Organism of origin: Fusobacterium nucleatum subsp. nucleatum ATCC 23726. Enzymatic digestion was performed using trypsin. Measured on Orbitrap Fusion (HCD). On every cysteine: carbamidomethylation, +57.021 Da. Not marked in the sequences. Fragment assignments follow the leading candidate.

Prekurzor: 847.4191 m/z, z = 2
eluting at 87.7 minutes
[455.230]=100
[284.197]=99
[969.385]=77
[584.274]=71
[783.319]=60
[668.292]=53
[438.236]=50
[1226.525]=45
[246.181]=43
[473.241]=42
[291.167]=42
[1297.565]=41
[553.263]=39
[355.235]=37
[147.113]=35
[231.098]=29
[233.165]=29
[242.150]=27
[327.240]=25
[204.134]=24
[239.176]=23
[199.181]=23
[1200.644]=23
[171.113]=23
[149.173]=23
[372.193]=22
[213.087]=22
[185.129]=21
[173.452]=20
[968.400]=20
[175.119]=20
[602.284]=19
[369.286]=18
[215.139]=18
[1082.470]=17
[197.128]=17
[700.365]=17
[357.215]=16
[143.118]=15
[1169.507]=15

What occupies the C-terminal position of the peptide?
K, that is, lysine.

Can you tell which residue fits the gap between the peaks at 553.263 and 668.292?
Delta = 115.029; match: aspartate (D) (residue mass 115.027).

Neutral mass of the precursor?
The neutral mass is 1692.824 Da, from (m/z − 1.00728) × 2.

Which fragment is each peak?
{"y1+": 147.113, "y2+": 204.134, "y3+": 291.167, "y4+": 438.236, "y5+": 553.263, "y6+": 668.292, "y7+": 783.319, "y9+": 969.385, "y10+": 1082.470, "y11+": 1169.507, "y12+": 1226.525, "y13+": 1297.565, "b2+": 171.113, "b3+": 284.197, "a2+": 143.118, "internal-IA": 185.129, "internal-IAG": 242.150, "internal-GIIA": 355.235}

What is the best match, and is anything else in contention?
1) LGIIAGSIGEN(+0.98)DDFSGK (0.99)